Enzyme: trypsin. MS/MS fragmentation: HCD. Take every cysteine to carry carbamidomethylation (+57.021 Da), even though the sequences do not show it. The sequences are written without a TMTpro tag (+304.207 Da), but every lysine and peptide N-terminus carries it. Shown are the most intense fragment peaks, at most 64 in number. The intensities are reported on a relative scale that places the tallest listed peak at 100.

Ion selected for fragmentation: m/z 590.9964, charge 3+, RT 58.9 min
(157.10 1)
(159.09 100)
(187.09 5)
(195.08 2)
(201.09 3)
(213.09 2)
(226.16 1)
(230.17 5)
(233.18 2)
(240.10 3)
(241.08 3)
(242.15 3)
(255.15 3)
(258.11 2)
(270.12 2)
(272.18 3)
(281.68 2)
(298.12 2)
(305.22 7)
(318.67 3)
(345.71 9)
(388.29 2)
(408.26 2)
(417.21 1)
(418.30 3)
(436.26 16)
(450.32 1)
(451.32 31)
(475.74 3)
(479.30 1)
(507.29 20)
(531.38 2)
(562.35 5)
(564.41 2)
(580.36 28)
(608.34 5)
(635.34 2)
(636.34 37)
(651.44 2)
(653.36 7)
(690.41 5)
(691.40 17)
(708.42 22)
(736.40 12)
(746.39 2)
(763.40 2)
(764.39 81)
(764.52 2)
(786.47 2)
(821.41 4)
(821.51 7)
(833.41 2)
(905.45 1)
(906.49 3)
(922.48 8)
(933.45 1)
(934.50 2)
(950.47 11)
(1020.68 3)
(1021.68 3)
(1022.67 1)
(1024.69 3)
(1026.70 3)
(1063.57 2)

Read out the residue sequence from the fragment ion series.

For the precursor at m/z 590.9964 in charge state 3+, the neutral mass is 1769.967 Da.

Starting from water plus a proton (19.018), the y series reads from the C-terminus:
y1 451.32: +432.30 = K(+304.21)
y2 580.36: +129.04 = E
y3 708.42: +128.06 = Q
y4 821.51: +113.09 = L/I
Taking the last y ion from MH+ leaves 949.46 = a gap (residues unknown)

b ladder as read from the N-terminus, with a proton (1.007) as the base:
b1 436.26: +435.25 = M with the terminal +304.21
b2 507.29: +71.03 = A
b3 636.34: +129.05 = E
b4 764.39: +128.05 = Q
b5 950.47: +186.08 = W
b6 1063.57: +113.10 = L/I
From: last b ion; to: whole peptide (MH+ - H2O); difference: 689.39 = a gap (residues unknown)

The matched sequence, MAEQWLQEK, has a theoretical mass of 1769.963 Da. Note that the steps do not separate L from I.

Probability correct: 0.99
Annotation: 159.09 -> imm(W); 201.09 -> int(AE); 226.16 -> y1^2+; 240.10 -> int(EQ-H2O); 242.15 -> int(LQ); 258.11 -> int(EQ); 281.68 -> y2-H2O^2+; 305.22 -> cleaved tag; 345.71 -> y3-H2O^2+; 408.26 -> a1; 436.26 -> b1; 451.32 -> y1; 479.30 -> a2; 507.29 -> b2; 562.35 -> y2-H2O; 580.36 -> y2; 608.34 -> a3; 636.34 -> b3; 690.41 -> y3-H2O; 691.40 -> y3-NH3; 708.42 -> y3; 736.40 -> a4; 746.39 -> b4-H2O; 764.39 -> b4; 821.51 -> y4; 922.48 -> a5; 933.45 -> b5-NH3; 950.47 -> b5; 1063.57 -> b6